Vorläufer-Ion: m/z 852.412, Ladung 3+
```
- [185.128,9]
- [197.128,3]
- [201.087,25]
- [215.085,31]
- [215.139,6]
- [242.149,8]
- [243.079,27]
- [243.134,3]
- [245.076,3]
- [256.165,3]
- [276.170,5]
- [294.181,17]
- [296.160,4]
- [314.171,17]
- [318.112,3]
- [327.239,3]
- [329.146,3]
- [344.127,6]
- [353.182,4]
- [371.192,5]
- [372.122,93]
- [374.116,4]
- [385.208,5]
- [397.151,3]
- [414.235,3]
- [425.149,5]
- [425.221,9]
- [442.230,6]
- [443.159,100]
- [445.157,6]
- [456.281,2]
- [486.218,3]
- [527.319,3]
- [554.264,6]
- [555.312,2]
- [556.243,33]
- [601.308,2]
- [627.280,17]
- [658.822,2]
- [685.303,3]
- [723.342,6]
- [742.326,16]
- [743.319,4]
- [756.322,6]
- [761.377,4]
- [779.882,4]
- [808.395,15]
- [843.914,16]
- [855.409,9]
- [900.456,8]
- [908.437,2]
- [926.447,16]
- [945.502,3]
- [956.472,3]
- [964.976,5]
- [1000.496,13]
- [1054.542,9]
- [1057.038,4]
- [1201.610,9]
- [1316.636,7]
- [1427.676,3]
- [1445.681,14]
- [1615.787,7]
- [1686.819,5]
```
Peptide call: C[Pyro-carbamidomethyl]VEALAEIAGIEDFKALGMEMFK
Posterior probability: 0.75
Peak assignments:
```
- [185.128,9] internal-AL
- [197.128,3] unknown
- [201.087,25] internal-EA
- [215.085,31] a2
- [215.139,6] internal-EI-CO
- [242.149,8] internal-IAG
- [243.079,27] b2
- [243.134,3] internal-EI
- [245.076,3] internal-ED
- [256.165,3] internal-ALA
- [276.170,5] y2-H2O
- [294.181,17] y2
- [296.160,4] internal-EAL-H2O
- [314.171,17] internal-EAL
- [318.112,3] internal-GME
- [327.239,3] unknown
- [329.146,3] unknown
- [344.127,6] a3
- [353.182,4] unknown
- [371.192,5] internal-EIAG
- [372.122,93] b3
- [374.116,4] unknown
- [385.208,5] internal-EALA
- [397.151,3] unknown
- [414.235,3] unknown
- [425.149,5] b4-H2O
- [425.221,9] y3
- [442.230,6] unknown
- [443.159,100] b4
- [445.157,6] unknown
- [456.281,2] unknown
- [486.218,3] unknown
- [527.319,3] unknown
- [554.264,6] y4
- [555.312,2] unknown
- [556.243,33] b5
- [601.308,2] y10++
- [627.280,17] b6
- [658.822,2] y11++
- [685.303,3] y5
- [723.342,6] y12++
- [742.326,16] y6
- [743.319,4] unknown
- [756.322,6] b7
- [761.377,4] unknown
- [779.882,4] y13++
- [808.395,15] y14++
- [843.914,16] y15++
- [855.409,9] y7
- [900.456,8] y16++
- [908.437,2] y8-H2O
- [926.447,16] y8
- [945.502,3] unknown
- [956.472,3] y17-NH3++
- [964.976,5] y17++
- [1000.496,13] y18++
- [1054.542,9] y9
- [1057.038,4] y19++
- [1201.610,9] y10
- [1316.636,7] y11
- [1427.676,3] y12-H2O
- [1445.681,14] y12
- [1615.787,7] y14
- [1686.819,5] y15
```

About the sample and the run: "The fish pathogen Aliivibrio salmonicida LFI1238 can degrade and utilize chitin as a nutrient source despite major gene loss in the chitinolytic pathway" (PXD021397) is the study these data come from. The specimen is from Aliivibrio salmonicida LFI1238. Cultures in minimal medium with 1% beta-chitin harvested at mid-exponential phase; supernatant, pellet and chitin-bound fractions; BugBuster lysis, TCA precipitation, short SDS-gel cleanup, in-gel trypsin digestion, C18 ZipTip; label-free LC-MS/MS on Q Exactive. Recorded for this sample: strain: LFI1238; medium: minimal medium with 1% beta-chitin as sole carbon source; time: mid-exponential phase. Digestion was done with trypsin. The instrument in this experiment was Q Exactive; ions were fragmented by HCD.